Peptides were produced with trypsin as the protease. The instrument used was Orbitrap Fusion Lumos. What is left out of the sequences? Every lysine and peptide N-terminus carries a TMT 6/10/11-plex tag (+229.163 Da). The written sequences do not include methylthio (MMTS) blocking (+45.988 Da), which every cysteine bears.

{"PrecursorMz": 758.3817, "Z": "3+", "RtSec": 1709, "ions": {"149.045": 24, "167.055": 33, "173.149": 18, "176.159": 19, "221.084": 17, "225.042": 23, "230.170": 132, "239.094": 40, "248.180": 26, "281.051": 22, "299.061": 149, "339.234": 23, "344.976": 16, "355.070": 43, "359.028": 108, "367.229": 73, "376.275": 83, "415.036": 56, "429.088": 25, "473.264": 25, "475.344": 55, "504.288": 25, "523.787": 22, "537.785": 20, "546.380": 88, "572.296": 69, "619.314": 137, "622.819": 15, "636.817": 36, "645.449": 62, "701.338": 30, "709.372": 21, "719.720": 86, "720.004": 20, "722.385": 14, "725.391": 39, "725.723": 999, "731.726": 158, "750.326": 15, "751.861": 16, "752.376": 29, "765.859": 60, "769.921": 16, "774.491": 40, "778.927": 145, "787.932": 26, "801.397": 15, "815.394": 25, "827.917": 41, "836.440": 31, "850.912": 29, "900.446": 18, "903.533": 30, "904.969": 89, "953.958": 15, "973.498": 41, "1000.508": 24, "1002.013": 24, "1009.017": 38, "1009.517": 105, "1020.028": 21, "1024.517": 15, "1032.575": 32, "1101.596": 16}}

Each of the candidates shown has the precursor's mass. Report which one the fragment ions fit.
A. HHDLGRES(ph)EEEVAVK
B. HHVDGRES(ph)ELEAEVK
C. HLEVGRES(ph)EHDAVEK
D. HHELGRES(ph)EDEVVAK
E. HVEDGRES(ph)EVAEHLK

The answer is A. Matched ions (b and y): 15 for A, 5 for B, 3 for C, 8 for D and 3 for E.

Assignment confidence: almost certain
Fragment assignments: [(230.170, "whole tag"), (339.234, "a1+"), (367.229, "b1+"), (376.275, "y1+"), (473.264, "b6++"), (475.344, "y2+"), (504.288, "b2+"), (537.785, "b7++"), (546.380, "y3+"), (572.296, "b8-H3PO4++"), (619.314, "b3+"), (636.817, "b9-H3PO4++"), (645.449, "y4+"), (701.338, "b10-H3PO4++"), (722.385, "y11-H3PO4++"), (725.723, "precursor-H3PO4+++"), (750.326, "b10++"), (752.376, "precursor-H2O+++"), (765.859, "b11-H3PO4++"), (774.491, "y5+"), (778.927, "y12-H3PO4++"), (815.394, "b12-H3PO4++"), (827.917, "y12++"), (836.440, "y13-H3PO4++"), (850.912, "b13-H3PO4++"), (900.446, "b14-H3PO4++"), (903.533, "y6+"), (904.969, "y14-H3PO4++"), (953.958, "y14++"), (1032.575, "y7+"), (1101.596, "y8-H3PO4+")]